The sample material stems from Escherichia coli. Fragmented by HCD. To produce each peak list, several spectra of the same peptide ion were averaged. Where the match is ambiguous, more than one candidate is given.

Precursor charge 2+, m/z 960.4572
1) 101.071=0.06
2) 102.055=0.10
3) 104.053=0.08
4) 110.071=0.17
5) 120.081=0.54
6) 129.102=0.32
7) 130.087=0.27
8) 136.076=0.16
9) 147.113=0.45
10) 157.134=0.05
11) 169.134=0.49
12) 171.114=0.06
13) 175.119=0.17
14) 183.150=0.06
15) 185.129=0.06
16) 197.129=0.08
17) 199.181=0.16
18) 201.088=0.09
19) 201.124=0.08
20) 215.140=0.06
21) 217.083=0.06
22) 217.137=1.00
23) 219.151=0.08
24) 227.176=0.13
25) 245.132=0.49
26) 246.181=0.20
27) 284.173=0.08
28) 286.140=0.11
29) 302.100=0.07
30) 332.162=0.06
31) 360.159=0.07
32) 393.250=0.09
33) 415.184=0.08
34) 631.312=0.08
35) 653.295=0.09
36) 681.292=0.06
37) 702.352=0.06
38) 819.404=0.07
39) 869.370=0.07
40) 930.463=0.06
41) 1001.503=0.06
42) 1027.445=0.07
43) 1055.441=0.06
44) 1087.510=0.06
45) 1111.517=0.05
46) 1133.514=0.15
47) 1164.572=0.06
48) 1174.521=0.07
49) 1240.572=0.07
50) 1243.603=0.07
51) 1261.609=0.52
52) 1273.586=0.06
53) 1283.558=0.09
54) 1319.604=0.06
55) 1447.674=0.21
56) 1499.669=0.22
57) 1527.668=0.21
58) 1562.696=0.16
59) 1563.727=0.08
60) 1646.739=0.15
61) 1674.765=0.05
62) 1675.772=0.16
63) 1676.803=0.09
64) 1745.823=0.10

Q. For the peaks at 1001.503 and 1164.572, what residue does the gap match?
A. They sit 163.069 apart, and that matches tyrosine (Y) (residue mass 163.063).

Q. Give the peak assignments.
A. 147.113 y1, 246.181 y2, 393.250 y3, 631.312 y5, 702.352 y6, 930.463 y8, 1001.503 y9, 1164.572 y10, 1261.609 y11, 1447.674 y13, 1562.696 y14, 1675.772 y15, 245.132 b2, 1527.668 b14, 1674.765 b15, 129.102 y1-H2O, 130.087 y1-NH3, 1243.603 y11-H2O, 217.137 a2, 1499.669 a14, 1646.739 a15, 171.114 int AV, 201.088 int EA, 286.140 int LDG, 302.100 int DGE, 332.162 int PYA, 360.159 int MLD, 415.184 int LDGE, 102.055 E immonium, 104.053 M immonium, 120.081 F immonium, 136.076 Y immonium, 1676.803 y15 iso1

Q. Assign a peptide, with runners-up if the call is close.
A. IMLDGEPYAVEASEFVK with a sodium ion in place of a proton (+21.982 Da); the site is not settled, probability 99%